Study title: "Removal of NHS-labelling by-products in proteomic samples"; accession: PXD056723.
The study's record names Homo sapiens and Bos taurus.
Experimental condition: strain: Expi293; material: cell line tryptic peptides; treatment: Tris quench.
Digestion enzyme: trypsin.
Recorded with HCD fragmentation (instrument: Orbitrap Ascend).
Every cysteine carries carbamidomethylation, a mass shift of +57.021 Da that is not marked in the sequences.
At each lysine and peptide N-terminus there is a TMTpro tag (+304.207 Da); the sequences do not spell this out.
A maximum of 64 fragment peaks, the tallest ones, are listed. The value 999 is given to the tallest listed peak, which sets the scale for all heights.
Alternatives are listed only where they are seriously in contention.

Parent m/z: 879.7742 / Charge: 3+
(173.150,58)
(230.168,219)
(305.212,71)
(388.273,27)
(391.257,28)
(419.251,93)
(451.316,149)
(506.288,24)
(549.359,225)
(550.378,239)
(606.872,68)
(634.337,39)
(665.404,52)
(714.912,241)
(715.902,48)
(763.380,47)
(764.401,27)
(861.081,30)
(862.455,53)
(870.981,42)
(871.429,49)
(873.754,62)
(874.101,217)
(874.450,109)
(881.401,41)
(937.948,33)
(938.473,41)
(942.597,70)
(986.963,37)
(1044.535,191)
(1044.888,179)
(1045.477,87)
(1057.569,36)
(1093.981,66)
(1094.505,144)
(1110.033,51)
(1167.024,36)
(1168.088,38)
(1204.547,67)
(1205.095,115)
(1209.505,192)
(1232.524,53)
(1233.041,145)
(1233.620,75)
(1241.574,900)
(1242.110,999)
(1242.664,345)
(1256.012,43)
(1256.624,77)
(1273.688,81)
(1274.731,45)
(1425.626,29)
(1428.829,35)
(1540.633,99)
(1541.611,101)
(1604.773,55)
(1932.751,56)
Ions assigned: 451.316 = y_1 +K, 550.378 = y_2 +V, 665.404 = y_3 +D, 549.359 = y_4²⁺ +K, 606.872 = y_5²⁺ +D, 1428.829 = y_7 +SE, 714.912 = y_7²⁺, 1110.033 = y_14²⁺, 419.251 = b_1 +N, 506.288 = b_2 +S, 634.337 = b_3 +Q, 763.380 = b_4 +E, 1094.505 = b_7 +DSE, 1209.505 = b_8 +D, 1540.633 = b_11 +SED, 986.963 = b_12²⁺ +K, 391.257 = a_1, 874.101 = precursor-NH3³⁺, 764.401 = internal SEDK, 305.212 = whole tag
Proposed sequence: NSQEDSEDSEDKDVK, firm
Precursor error: -8.6 ppm
Share of listed intensity explained: 31%
Protein's organism: Homo sapiens
Observed mass: 2636.301 Da
Stretches of unproven order: D5-E7, S9-E10